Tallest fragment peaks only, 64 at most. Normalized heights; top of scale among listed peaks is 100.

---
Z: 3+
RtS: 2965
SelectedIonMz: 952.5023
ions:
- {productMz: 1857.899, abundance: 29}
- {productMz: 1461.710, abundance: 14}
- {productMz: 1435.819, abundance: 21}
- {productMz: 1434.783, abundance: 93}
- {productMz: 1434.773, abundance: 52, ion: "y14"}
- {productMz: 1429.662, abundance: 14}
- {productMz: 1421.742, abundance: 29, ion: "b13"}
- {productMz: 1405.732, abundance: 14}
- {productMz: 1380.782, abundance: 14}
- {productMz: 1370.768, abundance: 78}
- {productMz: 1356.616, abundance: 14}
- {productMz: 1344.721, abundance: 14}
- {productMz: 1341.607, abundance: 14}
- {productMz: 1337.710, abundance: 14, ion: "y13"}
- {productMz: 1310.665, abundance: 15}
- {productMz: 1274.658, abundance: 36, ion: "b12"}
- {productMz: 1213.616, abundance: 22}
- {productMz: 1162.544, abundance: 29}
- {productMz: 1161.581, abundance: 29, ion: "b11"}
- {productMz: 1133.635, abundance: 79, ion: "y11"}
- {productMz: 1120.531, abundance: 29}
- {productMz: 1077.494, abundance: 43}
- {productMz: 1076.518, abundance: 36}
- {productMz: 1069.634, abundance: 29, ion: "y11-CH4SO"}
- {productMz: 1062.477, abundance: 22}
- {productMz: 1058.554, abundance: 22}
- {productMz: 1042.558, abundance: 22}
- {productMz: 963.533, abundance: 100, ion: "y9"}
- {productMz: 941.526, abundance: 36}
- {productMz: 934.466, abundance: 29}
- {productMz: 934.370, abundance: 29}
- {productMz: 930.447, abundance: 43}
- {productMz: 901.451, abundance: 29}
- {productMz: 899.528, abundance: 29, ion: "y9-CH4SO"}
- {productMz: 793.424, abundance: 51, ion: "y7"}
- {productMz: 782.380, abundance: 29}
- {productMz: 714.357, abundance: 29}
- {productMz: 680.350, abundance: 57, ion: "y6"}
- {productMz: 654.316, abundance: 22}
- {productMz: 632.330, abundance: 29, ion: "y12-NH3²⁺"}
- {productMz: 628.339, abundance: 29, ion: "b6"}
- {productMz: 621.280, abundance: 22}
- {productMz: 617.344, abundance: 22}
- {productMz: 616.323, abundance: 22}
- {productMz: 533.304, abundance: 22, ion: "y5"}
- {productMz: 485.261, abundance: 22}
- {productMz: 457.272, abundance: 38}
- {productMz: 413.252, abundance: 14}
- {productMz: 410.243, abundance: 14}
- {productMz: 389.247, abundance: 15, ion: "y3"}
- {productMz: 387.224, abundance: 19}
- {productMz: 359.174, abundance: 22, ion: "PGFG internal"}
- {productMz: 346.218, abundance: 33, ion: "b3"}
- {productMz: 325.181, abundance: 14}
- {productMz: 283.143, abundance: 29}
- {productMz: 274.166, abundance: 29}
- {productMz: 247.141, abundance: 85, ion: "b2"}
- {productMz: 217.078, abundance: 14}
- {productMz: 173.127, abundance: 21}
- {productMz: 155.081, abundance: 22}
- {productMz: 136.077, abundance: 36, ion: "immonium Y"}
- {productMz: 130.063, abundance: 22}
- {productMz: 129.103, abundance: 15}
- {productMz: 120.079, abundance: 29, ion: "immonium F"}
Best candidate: VFVPGQANNAYIFPGFGLGLIM[Oxidation]SGTIR [99%]
PTMs: oxidation on M22; Molecular formula: C133H203N33O35S; Error: +0.4 ppm; Explained intensity: 41%; Bond coverage: 13 of 26; Neutral mass: 2854.485 Da

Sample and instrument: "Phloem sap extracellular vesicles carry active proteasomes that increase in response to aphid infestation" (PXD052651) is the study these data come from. The sample originates from Cucumis melo var. momordica. Conditions of this sample: material: phloem sap extracellular vesicles. The enzyme used for digestion was trypsin. Instrument = TripleTOF 5600.